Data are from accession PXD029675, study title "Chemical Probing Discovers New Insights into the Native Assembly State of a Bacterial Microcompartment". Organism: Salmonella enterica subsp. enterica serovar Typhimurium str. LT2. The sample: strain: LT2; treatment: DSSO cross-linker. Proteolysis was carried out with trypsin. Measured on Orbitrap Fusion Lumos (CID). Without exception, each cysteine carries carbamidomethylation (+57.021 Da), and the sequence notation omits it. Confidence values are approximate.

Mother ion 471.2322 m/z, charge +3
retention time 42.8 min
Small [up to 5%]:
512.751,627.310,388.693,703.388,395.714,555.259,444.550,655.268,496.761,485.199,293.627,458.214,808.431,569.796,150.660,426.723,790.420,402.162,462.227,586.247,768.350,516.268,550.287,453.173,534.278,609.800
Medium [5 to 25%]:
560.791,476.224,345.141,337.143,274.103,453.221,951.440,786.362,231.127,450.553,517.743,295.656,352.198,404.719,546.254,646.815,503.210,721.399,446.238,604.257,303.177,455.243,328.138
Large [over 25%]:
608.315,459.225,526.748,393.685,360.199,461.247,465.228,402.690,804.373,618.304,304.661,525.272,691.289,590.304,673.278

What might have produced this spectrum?
TGDAGTTSLFTGQR
Conf.: secure, 99%

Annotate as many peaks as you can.
303.177 -> y(2), 360.199 -> y(3), 461.247 -> y(4), 231.127 -> y(4)++, 608.315 -> y(5), 304.661 -> y(5)++, 721.399 -> y(6), 808.431 -> y(7), 404.719 -> y(7)++, 455.243 -> y(8)++, 534.278 -> y(10)++, 569.796 -> y(11)++, 627.310 -> y(12)++, 274.103 -> b(3), 345.141 -> b(4), 402.162 -> b(5), 503.210 -> b(6), 604.257 -> b(7), 691.289 -> b(8), 804.373 -> b(9), 951.440 -> b(10), 590.304 -> y(5)-H2O, 295.656 -> y(5)-H2O++, 703.388 -> y(6)-H2O, 352.198 -> y(6)-H2O++, 790.420 -> y(7)-H2O, 395.714 -> y(7)-H2O++, 446.238 -> y(8)-H2O++, 496.761 -> y(9)-H2O++, 525.272 -> y(10)-H2O++, 560.791 -> y(11)-H2O++, 618.304 -> y(12)-H2O++, 646.815 -> y(13)-H2O++, 485.199 -> b(6)-H2O, 586.247 -> b(7)-H2O, 673.278 -> b(8)-H2O, 786.362 -> b(9)-H2O, 465.228 -> prec-H2O+++

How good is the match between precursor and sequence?
Theory gives m/z 471.2319; the error is then +0.6 ppm.

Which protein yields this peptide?
Corrinoid adenosyltransferase PduO (pduO, Q8ZNR5, Salmonella typhimurium), residues 7 to 20 (not unique: other genes encoding it, 11).